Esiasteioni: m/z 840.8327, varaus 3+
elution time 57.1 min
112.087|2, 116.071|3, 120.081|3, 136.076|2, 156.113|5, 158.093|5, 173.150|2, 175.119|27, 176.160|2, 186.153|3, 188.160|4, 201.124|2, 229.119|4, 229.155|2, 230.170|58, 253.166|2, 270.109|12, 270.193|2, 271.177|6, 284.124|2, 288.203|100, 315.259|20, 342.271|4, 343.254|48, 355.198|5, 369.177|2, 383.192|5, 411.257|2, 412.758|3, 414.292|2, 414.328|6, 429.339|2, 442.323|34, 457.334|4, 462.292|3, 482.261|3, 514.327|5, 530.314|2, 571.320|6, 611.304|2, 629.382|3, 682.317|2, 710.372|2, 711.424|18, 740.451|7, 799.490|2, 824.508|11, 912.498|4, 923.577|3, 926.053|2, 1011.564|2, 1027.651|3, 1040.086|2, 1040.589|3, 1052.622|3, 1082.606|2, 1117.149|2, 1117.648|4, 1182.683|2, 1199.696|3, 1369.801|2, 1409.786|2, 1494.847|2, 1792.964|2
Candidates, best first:
  [TMT6plex]-IVPGDIVEVAVGDK[TMT6plex]VPADIR [70%]
  [TMT6plex]-IVPGDIVEVAVGDK[TMT6plex]VPADLR [30%]
I/L variants: identical fragment masses.
Labelled peaks (top candidate):
- Imm-R-NH3, 112.087
- y1-NH3+, 158.093
- y1+, 175.119
- DI-CO internal, 201.124
- DI internal, 229.119
- whole tag, 230.170
- PGD internal, 270.109
- y2-H2O+, 270.193
- y2-NH3+, 271.177
- PAD internal, 284.124
- y2+, 288.203
- a1+, 315.259
- b1+, 343.254
- VPGD internal, 369.177
- PGDI internal, 383.192
- a2+, 414.328
- K[TMT6plex]V-CO internal, 429.339
- b2+, 442.323
- K[TMT6plex]V internal, 457.334
- PGDIV internal, 482.261
- y7++, 514.327
- GDK[TMT6plex] internal, 530.314
- y5+, 571.320
- PGDIVE internal, 611.304
- VGDK[TMT6plex] internal, 629.382
- b5+, 711.424
- b6+, 824.508
- b7+, 923.577
- b14++, 926.053
- y7+, 1027.651
- y18++, 1040.086
- y18++ iso1, 1040.589
- b8+, 1052.622
- b18++, 1117.149
- b18++ iso1, 1117.648
- y9+, 1199.696
- y11+, 1369.801

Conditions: Species sampled: Mus musculus. Recorded for this sample: strain: C57BL/6 background; material: tibialis anterior muscle; health: mixed: healthy and Duchenne muscular dystrophy models; time: 16 weeks of age; multiplexed genotypes: wild type, mdx, mdx52 (3 mice each); fraction: IEF fraction 28. Peptides were produced with trypsin as the protease. These are HCD spectra acquired on Q Exactive.